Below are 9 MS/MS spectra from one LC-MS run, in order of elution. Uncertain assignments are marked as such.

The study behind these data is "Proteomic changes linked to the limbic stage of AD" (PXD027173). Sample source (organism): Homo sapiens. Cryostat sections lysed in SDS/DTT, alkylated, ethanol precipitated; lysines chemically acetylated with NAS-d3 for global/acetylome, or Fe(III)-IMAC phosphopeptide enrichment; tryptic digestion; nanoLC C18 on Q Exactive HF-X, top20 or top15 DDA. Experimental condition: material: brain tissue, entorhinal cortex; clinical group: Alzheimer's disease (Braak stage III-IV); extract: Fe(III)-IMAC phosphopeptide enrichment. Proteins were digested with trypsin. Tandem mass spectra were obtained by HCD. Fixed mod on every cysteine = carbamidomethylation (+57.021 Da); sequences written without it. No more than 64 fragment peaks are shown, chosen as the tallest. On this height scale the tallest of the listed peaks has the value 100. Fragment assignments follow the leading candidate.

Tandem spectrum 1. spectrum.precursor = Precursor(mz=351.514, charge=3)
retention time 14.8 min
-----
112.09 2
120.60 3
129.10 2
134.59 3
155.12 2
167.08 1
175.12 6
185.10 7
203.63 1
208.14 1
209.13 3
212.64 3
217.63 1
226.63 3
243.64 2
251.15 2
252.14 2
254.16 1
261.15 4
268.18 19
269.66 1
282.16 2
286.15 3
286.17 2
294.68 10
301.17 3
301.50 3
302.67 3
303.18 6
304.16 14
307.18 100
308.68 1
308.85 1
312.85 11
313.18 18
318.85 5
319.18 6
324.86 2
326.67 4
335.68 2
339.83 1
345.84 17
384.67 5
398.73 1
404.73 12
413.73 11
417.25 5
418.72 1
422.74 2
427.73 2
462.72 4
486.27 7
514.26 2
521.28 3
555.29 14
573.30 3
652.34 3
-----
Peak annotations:
| m/z | ion |
|---|---|
| 112.09 | Imm-R-NH3 |
| 134.59 | b2-NH3++ |
| 175.12 | y1 |
| 209.13 | y3++ |
| 226.63 | b4-NH3++ |
| 243.64 | y4-H3PO4++ |
| 268.18 | b2-NH3 |
| 269.66 | b5-H3PO4++ |
| 286.15 | y2-H2O |
| 304.16 | y2 |
| 318.85 | precursor-H3PO4+++ |
| 335.68 | y6-H3PO4++ |
| 345.84 | precursor-NH3+++ |
| 384.67 | y6++ |
| 413.73 | y7-H3PO4++ |
| 417.25 | y3 |
| 462.72 | y7++ |
| 486.27 | y4-H3PO4 |
| 573.30 | y5-H3PO4 |
Match: KRPSS[Phospho]LER
Assignment confidence: 0.95
Other candidates: none found
Molecular formula: C40H74N15O16P; From protein: Filaggrin (FLG, P20930)

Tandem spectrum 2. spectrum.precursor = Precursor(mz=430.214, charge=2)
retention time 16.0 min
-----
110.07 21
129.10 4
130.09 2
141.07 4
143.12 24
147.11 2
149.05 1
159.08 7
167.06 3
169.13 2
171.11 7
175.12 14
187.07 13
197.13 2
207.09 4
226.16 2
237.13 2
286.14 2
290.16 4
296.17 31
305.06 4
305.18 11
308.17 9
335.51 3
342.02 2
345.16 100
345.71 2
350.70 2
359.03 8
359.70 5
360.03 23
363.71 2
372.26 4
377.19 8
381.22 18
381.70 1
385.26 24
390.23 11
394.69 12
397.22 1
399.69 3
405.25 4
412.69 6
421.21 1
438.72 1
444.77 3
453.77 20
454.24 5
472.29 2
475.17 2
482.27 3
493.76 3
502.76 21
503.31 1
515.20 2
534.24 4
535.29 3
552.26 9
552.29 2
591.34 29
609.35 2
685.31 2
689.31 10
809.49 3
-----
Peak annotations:
| m/z | ion |
|---|---|
| 110.07 | Imm-H |
| 143.12 | a2 |
| 171.11 | b2 |
| 175.12 | y1 |
| 237.13 | internal-VH |
| 290.16 | b3-H2O |
| 296.17 | y5-H3PO4++ |
| 305.06 | internal-HS[Phospho] |
| 308.17 | b3 |
| 345.16 | y5++ |
| 345.71 | y6-H3PO4++ |
| 377.19 | b4-H3PO4 |
| 381.22 | precursor-H3PO4++ |
| 385.26 | y3 |
| 394.69 | y6++ |
| 421.21 | precursor-H2O++ |
| 475.17 | b4 |
| 515.20 | internal-HS[Phospho]PI |
| 534.24 | y4-H2O |
| 552.26 | y4 |
| 591.34 | y5-H3PO4 |
| 685.31 | b6 |
| 689.31 | y5 |
Match: AVHS[Phospho]PIR
Assignment confidence: 0.99
Other candidates: none found
Molecular formula: C34H59N12O12P; From protein: [F-actin]-monooxygenase MICAL3 (MICAL3, Q7RTP6)

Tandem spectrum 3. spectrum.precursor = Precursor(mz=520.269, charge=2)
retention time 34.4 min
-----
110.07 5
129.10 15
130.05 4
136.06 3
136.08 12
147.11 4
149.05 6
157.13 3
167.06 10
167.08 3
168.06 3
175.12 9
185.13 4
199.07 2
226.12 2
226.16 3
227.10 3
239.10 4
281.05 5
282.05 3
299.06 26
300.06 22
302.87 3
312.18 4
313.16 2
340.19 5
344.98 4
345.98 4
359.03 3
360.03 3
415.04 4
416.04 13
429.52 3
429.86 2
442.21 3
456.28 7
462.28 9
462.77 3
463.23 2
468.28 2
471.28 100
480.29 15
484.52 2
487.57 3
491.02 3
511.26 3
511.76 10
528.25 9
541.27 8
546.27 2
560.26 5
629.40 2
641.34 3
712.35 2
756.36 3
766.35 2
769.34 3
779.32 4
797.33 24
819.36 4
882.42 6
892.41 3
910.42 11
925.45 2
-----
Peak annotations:
| m/z | ion |
|---|---|
| 175.12 | y1 |
| 313.16 | b3-H3PO4 |
| 442.21 | b4-H3PO4 |
| 471.28 | precursor-H3PO4++ |
| 511.26 | precursor-H2O++ |
| 511.76 | precursor-NH3++ |
| 629.40 | y5 |
| 766.35 | b6 |
Match: RSS[Phospho]ELLVR
Assignment confidence: 0.60
Other candidates: RS[Phospho]SELLVR - 0.40
From protein: Kinesin light chain 4 (KLC4, Q9NSK0)

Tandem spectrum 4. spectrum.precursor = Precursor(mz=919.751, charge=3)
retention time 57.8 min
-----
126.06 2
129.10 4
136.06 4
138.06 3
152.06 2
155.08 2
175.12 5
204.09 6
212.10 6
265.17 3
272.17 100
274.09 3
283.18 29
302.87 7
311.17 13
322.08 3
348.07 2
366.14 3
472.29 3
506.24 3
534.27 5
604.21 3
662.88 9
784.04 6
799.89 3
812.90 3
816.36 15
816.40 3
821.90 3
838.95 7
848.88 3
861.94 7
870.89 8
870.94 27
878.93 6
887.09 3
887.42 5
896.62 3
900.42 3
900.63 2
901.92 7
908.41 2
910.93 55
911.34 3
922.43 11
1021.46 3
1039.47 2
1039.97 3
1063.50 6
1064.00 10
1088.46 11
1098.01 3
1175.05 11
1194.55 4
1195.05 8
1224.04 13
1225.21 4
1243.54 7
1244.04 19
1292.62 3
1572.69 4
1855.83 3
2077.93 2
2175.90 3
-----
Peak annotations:
| m/z | ion |
|---|---|
| 155.08 | b2 |
| 175.12 | y1 |
| 212.10 | b3 |
| 272.17 | y2 |
| 283.18 | a4 |
| 311.17 | b4 |
| 322.08 | internal-PGS[Phospho] |
| 534.27 | b7-H3PO4 |
| 604.21 | internal-PGS[Phospho]PGQ |
| 816.40 | b10-H3PO4 |
| 887.09 | precursor-H3PO4+++ |
| 887.42 | precursor-H3PO4+++ M+1 |
| 922.43 | y18++ |
| 1063.50 | y21++ |
| 1064.00 | y21++ M+1 |
| 1098.01 | y22-H3PO4++ |
| 1175.05 | y24-H3PO4++ |
| 1194.55 | b26-H3PO4++ |
| 1195.05 | b26-H3PO4++ M+1 |
| 1224.04 | y24++ |
| 1243.54 | b26++ |
| 1244.04 | b26++ M+1 |
| 1292.62 | y13 |
Match: GPGVPGS[Phospho]PGQPETSHPSQGPAEAPADPR
Assignment confidence: 0.90
Other candidates: none found
Molecular formula: C113H174N35O44P; From protein: Kinase non-catalytic C-lobe domain-containing protein 1 (KNDC1, Q76NI1)

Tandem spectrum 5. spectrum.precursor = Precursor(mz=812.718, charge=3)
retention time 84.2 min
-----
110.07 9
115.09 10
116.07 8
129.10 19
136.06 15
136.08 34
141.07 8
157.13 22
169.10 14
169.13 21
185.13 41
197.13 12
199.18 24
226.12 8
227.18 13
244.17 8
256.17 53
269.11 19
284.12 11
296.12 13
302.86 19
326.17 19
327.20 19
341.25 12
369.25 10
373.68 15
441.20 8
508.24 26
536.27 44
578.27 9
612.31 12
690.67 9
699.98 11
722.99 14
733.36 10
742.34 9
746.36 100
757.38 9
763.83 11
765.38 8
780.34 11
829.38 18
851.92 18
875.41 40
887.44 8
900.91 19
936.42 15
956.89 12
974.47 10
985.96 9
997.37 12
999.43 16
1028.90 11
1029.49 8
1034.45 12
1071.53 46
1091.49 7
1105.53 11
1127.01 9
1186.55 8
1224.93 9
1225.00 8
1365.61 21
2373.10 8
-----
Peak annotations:
| m/z | ion |
|---|---|
| 157.13 | a2 |
| 169.10 | internal-PA |
| 169.13 | internal-PV-CO |
| 185.13 | b2 |
| 197.13 | internal-PV |
| 256.17 | b3 |
| 284.12 | internal-ADP |
| 326.17 | internal-PVE |
| 327.20 | internal-AAIA |
| 341.25 | a4 |
| 369.25 | b4 |
| 373.68 | y7++ |
| 441.20 | internal-DPVE |
| 536.27 | y10++ |
| 578.27 | y5 |
| 742.34 | y14++ |
| 746.36 | y7 |
| 875.41 | y8 |
| 936.42 | b9-NH3 |
| 974.47 | y9 |
| 1034.45 | y19++ |
| 1071.53 | y10 |
| 1186.55 | y11 |
| 1365.61 | b13 |
Match: IAAIASMKS[Phospho]PEADPVEPACGVSR
Assignment confidence: 0.65
Other candidates: IAAIAS[Phospho]MKSPEADPVEPACGVSR - 0.25
From protein: Protein FAM110B (FAM110B, Q8TC76)

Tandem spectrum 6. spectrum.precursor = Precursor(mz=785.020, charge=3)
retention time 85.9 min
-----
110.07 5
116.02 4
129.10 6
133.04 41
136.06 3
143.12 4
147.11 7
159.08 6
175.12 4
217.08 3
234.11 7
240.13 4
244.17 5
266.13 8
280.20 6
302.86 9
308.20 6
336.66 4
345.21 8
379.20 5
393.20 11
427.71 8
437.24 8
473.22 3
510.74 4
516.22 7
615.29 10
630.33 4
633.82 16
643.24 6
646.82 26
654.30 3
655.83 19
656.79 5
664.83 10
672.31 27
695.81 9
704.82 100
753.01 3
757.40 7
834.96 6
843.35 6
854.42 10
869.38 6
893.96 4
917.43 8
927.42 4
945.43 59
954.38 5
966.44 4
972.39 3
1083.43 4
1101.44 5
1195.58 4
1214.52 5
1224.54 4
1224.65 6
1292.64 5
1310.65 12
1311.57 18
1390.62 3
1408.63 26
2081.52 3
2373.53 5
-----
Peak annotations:
| m/z | ion |
|---|---|
| 110.07 | Imm-H |
| 129.10 | y1-H2O |
| 133.04 | Imm-C(cam) |
| 147.11 | y1 |
| 266.13 | b2 |
| 308.20 | internal-PPL |
| 336.66 | b6++ |
| 345.21 | y3 |
| 393.20 | b7++ |
| 437.24 | internal-PPLE |
| 473.22 | b8++ |
| 516.22 | b4 |
| 615.29 | b5 |
| 654.30 | b6-H2O |
| 655.83 | y12-H3PO4++ |
| 672.31 | b6 |
| 695.81 | y12-H2O++ |
| 704.82 | y12++ |
| 843.35 | y7 |
| 917.43 | a8 |
| 927.42 | b8-H2O |
| 945.43 | b8 |
| 954.38 | y8-H2O |
| 972.39 | y8 |
| 1083.43 | y9-H2O |
| 1101.44 | y9 |
| 1214.52 | y10 |
| 1310.65 | y12-H3PO4 |
| 1311.57 | y11 |
| 1390.62 | y12-H2O |
| 1408.63 | y12 |
Match: HQSYVGLCPPLEETETS[Phospho]PTK
Assignment confidence: 0.80
Other candidates: HQSYVGLCPPLEETET[Phospho]SPTK - 0.15
From protein: Ankyrin-3 (ANK3, Q12955)

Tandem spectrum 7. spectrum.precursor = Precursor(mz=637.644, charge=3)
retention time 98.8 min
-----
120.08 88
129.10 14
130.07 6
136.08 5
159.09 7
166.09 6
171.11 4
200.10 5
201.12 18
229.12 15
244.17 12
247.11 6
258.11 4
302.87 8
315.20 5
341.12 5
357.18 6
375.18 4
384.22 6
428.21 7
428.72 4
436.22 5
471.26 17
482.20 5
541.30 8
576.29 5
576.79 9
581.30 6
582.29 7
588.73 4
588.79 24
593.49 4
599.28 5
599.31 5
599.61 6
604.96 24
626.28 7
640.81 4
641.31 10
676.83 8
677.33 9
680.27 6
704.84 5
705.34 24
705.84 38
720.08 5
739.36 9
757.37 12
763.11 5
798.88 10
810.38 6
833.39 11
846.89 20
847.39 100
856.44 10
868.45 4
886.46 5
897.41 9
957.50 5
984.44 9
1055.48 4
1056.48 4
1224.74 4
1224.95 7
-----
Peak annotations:
| m/z | ion |
|---|---|
| 129.10 | y1-H2O |
| 201.12 | a2 |
| 229.12 | b2 |
| 244.17 | y2 |
| 315.20 | y3 |
| 357.18 | b3 |
| 384.22 | y4-H3PO4 |
| 428.21 | b4 |
| 471.26 | y5-H3PO4 |
| 482.20 | y4 |
| 541.30 | b5 |
| 599.31 | y6-H3PO4 |
| 680.27 | y6-NH3 |
| 739.36 | b7-H2O |
| 757.37 | b7 |
| 810.38 | y7 |
| 833.39 | y16-NH3++ |
| 856.44 | b8 |
| 886.46 | y9-H3PO4 |
| 897.41 | y8 |
| 957.50 | y10-H3PO4 |
| 984.44 | y9 |
| 1055.48 | y10 |
| 1056.48 | y10 M+1 |
Match: VEQALSEVASSLQSS[Phospho]APK
Assignment confidence: 0.95
Other candidates: none found
Molecular formula: C77H132N21O33P; From protein: Tetratricopeptide repeat protein 7B (TTC7B, Q86TV6)

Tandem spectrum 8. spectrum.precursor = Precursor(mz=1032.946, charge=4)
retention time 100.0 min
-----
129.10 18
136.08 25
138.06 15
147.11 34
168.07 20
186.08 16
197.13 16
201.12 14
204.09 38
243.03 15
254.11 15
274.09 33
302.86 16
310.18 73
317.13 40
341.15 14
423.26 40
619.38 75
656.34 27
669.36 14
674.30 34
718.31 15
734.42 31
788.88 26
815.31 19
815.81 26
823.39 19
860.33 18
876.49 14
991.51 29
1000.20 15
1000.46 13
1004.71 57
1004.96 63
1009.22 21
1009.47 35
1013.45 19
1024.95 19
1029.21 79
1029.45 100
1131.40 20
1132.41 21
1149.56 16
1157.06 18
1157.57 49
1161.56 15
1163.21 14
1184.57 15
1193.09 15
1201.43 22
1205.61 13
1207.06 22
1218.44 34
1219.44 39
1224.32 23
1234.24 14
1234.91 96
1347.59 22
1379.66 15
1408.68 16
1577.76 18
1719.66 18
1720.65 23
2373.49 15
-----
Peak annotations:
| m/z | ion |
|---|---|
| 129.10 | y1-H2O |
| 136.08 | Imm-Y |
| 147.11 | y1 |
| 310.18 | y2 |
| 423.26 | y3 |
| 619.38 | y5 |
| 815.31 | b16-H3PO4++ |
| 815.81 | b16-H3PO4++ M+1 |
| 876.49 | y7 |
| 991.51 | y8 |
| 1131.40 | b10 |
| 1132.41 | b10 M+1 |
| 1157.06 | y22-H2O++ |
| 1157.57 | y22-NH3++ |
| 1193.09 | y23-NH3++ |
| 1205.61 | y10 |
| 1218.44 | b11 |
| 1219.44 | b11 M+1 |
Match: ICDGHGCEAMSPS[Phospho]SSAAPVSSGLQSPTGDDVDEQPVIYK
Assignment confidence: 0.30
Other candidates: ICDGHGCEAMSPSS[Phospho]SAAPVSSGLQSPTGDDVDEQPVIYK - 0.20; ICDGHGCEAMSPSSS[Phospho]AAPVSSGLQSPTGDDVDEQPVIYK - 0.15; ICDGHGCEAMSPSSSAAPVSSGLQS[Phospho]PTGDDVDEQPVIYK - 0.10

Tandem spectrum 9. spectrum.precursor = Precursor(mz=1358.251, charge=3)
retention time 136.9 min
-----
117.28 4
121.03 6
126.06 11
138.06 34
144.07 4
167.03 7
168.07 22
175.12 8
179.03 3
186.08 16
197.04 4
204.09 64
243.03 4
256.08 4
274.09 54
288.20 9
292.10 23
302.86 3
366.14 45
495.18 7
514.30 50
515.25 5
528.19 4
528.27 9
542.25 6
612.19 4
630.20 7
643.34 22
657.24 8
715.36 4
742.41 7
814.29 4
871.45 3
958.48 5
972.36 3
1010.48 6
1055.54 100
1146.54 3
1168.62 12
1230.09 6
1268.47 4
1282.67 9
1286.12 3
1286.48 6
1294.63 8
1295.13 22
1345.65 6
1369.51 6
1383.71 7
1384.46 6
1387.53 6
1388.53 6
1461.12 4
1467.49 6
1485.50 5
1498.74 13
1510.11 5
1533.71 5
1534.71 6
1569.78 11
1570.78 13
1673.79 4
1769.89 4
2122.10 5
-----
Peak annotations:
| m/z | ion |
|---|---|
| 175.12 | y1 |
| 288.20 | y2 |
| 514.30 | y4 |
| 528.27 | y9++ |
| 542.25 | internal-PSEVE |
| 630.20 | b7-H3PO4 |
| 643.34 | y5 |
| 742.41 | y6 |
| 814.29 | b9-H3PO4 |
| 871.45 | y7 |
| 958.48 | y8 |
| 972.36 | b11-H3PO4 |
| 1055.54 | y9 |
| 1168.62 | y10 |
| 1282.67 | y11 |
| 1286.12 | y24-NH3++ |
| 1286.48 | b14-H3PO4 |
| 1294.63 | y24++ |
| 1295.13 | y24++ M+1 |
| 1383.71 | y12 |
| 1384.46 | b14 |
| 1387.53 | b15-H3PO4 |
| 1388.53 | b15-H3PO4 M+1 |
| 1467.49 | b15-H2O |
| 1485.50 | b15 |
| 1498.74 | y13 |
| 1569.78 | y14 |
| 1570.78 | y14 M+1 |
| 1769.89 | y16 |
Match: GDSEDGS[Phospho]PSGTNAETPSGDDFSLSLADTNLPSEVEPELR
Assignment confidence: 0.80
Other candidates: GDS[Phospho]EDGSPSGTNAETPSGDDFSLSLADTNLPSEVEPELR - 0.10; GDSEDGSPS[Phospho]GTNAETPSGDDFSLSLADTNLPSEVEPELR - 0.05
From protein: Protein Njmu-R1 (C17orf75, Q9HAS0)